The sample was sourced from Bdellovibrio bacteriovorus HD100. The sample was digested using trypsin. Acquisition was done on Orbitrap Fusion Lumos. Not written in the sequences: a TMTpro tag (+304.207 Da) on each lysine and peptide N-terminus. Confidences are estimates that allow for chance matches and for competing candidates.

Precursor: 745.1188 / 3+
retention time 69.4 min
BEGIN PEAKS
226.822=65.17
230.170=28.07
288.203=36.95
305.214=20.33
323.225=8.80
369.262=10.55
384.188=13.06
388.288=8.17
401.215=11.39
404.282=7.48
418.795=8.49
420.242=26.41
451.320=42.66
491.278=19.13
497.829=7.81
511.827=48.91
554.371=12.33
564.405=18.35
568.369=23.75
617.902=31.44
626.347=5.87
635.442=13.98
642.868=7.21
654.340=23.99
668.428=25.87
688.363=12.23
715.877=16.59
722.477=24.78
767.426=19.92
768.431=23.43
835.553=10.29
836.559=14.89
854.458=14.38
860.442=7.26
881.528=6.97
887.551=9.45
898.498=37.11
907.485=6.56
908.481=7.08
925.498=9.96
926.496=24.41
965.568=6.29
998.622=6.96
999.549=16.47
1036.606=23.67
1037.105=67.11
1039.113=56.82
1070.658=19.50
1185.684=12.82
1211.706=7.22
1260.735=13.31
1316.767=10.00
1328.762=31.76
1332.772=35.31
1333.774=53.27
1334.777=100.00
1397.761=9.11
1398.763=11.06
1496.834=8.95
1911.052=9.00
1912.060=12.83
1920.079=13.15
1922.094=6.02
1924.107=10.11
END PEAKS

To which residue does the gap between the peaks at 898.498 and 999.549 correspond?
Spacing 101.051 -> threonine (T), residue mass 101.048.

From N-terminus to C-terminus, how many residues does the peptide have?
A total of 15 residues.

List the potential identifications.
* KVGEIVTPISSIPER - very strong, 99%

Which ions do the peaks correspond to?
305.214 -> tag ion, 369.262 -> b1++, 384.188 -> y3-NH3, 401.215 -> y3, 418.795 -> b2++, 491.278 -> y9-H2O++, 511.827 -> b4++, 568.369 -> b5++, 617.902 -> b6++, 668.428 -> b7++, 688.363 -> y6, 898.498 -> y8, 999.549 -> y9, 1211.706 -> y11, 1397.761 -> y13, 1398.763 -> y13 isotope, 1496.834 -> y14
Probably mixed in: DAYLSALK, 2+, precursor 744.95. Ions: 451.320 -> y1, 564.405 -> y2, 635.442 -> y3, 654.340 -> b3, 722.477 -> y4, 767.426 -> b4, 835.553 -> y5, 854.458 -> b5, 925.498 -> b6, 998.622 -> y6